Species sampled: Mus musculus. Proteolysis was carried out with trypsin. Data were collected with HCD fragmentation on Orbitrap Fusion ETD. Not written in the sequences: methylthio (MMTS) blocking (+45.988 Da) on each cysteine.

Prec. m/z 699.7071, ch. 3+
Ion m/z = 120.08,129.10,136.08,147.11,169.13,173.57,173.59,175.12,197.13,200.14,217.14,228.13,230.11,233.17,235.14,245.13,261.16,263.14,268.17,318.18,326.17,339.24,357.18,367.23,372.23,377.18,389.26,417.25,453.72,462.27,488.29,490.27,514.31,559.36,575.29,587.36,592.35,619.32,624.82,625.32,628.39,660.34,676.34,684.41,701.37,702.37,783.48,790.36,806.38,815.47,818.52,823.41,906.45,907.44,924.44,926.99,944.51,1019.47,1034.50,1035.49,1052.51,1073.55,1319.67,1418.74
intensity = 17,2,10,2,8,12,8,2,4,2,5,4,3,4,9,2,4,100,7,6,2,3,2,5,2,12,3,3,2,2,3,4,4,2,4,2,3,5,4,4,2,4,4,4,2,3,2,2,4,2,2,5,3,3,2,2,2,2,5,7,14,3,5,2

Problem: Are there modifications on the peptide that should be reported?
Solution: No reportable modification.

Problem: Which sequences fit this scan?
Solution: YVNLEGFTQPVAVFLGVPF
Reliability: 0.99

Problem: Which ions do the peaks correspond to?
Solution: 120.08 immonium F | 136.08 immonium Y | 169.13 PV-CO internal | 197.13 PV internal | 200.14 NL-CO internal | 228.13 NL internal | 230.11 TQ internal | 233.17 FL-CO internal | 235.14 a2 | 245.13 b2-H2O | 261.16 FL internal | 263.14 b2 | 268.17 PVA internal | 318.18 AVF internal | 357.18 NLE internal | 367.23 PVAV internal | 377.18 b3 | 417.25 VAVF internal | 462.27 a4 | 490.27 b4 | 514.31 PVAVF internal | 619.32 b5 | 676.34 b6 | 806.38 b7-NH3 | 823.41 b7 | 906.45 b8-H2O | 907.44 b8-NH3 | 924.44 b8 | 1034.50 b9-H2O | 1035.49 b9-NH3 | 1052.51 b9 | 1319.67 b12 | 1418.74 b13